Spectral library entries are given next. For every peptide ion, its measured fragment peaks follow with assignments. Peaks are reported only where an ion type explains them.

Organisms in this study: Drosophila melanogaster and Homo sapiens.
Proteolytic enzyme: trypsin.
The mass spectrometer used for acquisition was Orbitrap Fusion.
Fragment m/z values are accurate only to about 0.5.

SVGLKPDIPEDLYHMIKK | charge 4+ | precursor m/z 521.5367
<pre>
159.25	100% a2
129.29	84% y1-H2O
637.53	36% y10++
800.08	34% y13++
187.20	17% b2
425.50	13% y10+++
576.54	11% b11++ or y14+++
697.36	11% b7
147.28	10% y1
694.06	9% y11++
1273.59	7% y10
656.38	7% y5
275.28	7% y2
1274.56	7% y10 13C
819.38	6% y6
519.41	5% y4
454.30	5% b9++
698.36	5% b7 13C
1047.45	4% y8
810.38	4% b8
657.39	3% y5 13C
820.33	3% y6 13C
1048.44	3% y8 13C
388.37	3% y3
932.47	3% y7
244.21	3% b3
</pre>
Certainty: 0.99

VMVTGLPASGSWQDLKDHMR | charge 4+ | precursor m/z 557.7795
<pre>
814.46	100% y14++
730.45	87% y12++
543.50	79% y14+++
765.96	54% y13++
203.26	48% a2
914.39	34% y7
443.28	33% y3
686.56	33% y5
231.25	26% b2
400.37	21% y6++
601.32	20% b6
614.94	16% y9++
159.25	15% imm. W
915.36	14% y7 13C
799.40	12% y6
488.28	10% b5
1042.39	10% y8
470.27	9% b5-H2O
175.32	9% y1
444.25	8% y3 13C
899.50	7% y16++
949.99	7% y17++
306.27	6% y2
602.33	6% b6 13C
800.35	5% y6 13C
1043.36	5% y8 13C
541.29	4% y4-NH3
</pre>
Certainty: 0.99

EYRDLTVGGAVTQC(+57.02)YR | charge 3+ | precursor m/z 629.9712
<pre>
727.27	100% y5
728.24	44% y5 13C
626.22	34% y4
1062.41	34% b10
826.32	32% y6
498.19	25% y3
1011.32	24% y9
1063.38	24% b10 13C
778.32	21% b6
760.29	20% b6-H2O
991.39	20% b9
1012.34	18% y9 13C
827.27	16% y6 13C
627.22	14% y4 13C
175.13	13% y1
877.36	13% b7
992.36	12% b9 13C
364.26	11% y5++
779.28	10% b6 13C
954.32	9% y8
849.36	8% a7
934.36	8% b8
496.43	8% b9++
338.22	8% y2
878.30	8% b7 13C
499.22	8% y3 13C
897.32	7% y7
609.23	7% y4-NH3
136.08	7% imm. Y
564.27	6% b4
955.39	6% y8 13C
677.23	5% b5
710.26	5% y5-NH3
898.36	4% y7 13C
935.35	4% b8 13C
</pre>
Certainty: 0.99

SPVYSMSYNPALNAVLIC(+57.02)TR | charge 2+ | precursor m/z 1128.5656
<pre>
1227.50	100% y11
1228.51	91% y11 13C
436.11	89% y3
662.33	80% y5
284.12	71% b3
185.07	47% b2
549.21	45% y4
447.17	43% b4
1029.29	39% b9
946.39	38% y8
534.14	36% b5
429.11	35% b4-H2O
663.23	35% y5 13C
266.16	30% b3-H2O
516.08	29% b5-H2O
761.30	29% y6
947.35	29% y8 13C
256.09	28% a3
157.08	28% y1-H2O or a2
1030.42	27% b9 13C
647.12	25% b6-H2O
665.19	25% b6
832.33	25% y7
437.00	25% y3 13C
814.43	22% y7-H2O
550.12	22% y4 13C
</pre>
Certainty: 0.99

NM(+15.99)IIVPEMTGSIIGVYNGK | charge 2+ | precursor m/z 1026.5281
<pre>
375.11	100% b3
262.06	94% b2
488.19	64% b4
460.19	21% a4
376.11	18% b3 13C
637.22	18% y6
489.17	18% b4 13C
587.23	17% b5
136.10	16% imm. Y
481.18	15% y4
750.32	14% y7
1465.66	12% y14
358.10	12% b3-NH3
1466.61	10% y14 13C
471.18	9% b4-NH3
638.26	9% y6 13C
559.21	8% a5
347.15	7% a3
245.05	6% b2-NH3
751.26	6% y7 13C
570.22	6% b5-NH3
1007.44	6% y10
588.23	5% b5 13C
1108.49	5% y11
318.10	4% y3
244.09	4% b2-H2O
482.17	4% y4 13C
357.07	4% b3-H2O
464.18	4% y4-NH3
204.10	3% y2
1008.44	3% y10 13C
129.08	3% y1-H2O
571.22	3% b5-NH3 13C
580.23	3% y5
</pre>
Certainty: 0.99